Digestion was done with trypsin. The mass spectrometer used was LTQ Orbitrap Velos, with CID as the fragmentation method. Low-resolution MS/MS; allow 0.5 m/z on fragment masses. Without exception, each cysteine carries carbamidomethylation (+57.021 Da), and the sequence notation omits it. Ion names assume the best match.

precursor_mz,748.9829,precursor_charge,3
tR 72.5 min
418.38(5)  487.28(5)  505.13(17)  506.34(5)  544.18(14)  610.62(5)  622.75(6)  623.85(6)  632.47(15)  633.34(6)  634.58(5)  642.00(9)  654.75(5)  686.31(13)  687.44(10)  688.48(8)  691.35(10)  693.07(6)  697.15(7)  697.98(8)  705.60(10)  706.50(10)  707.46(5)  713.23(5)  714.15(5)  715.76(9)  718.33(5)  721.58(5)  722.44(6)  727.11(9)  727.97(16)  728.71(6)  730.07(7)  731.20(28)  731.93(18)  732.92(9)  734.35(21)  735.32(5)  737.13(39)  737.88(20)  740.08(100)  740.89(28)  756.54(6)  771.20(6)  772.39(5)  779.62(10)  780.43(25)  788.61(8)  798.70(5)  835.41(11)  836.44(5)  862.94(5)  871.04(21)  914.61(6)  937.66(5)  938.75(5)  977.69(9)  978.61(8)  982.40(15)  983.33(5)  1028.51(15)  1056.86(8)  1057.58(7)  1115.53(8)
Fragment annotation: 487.28: y4-H2O, 505.13: y4, 632.47: b11++, 715.76: y12++, 734.35: y6, 735.32: y6 isotope, 835.41: y7, 836.44: y7 isotope, 871.04: b15++, 982.40: y8 or y16++
Top candidate: SGHWANYADNM[+15.9949]FTTQSENR (confidence 0.98)
PTMs: oxidation on M11 | Molecular formula: C94H133N29O34S | Backbone bonds with an ion: 5 of 18 | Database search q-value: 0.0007 | Neutral mass: 2243.927 Da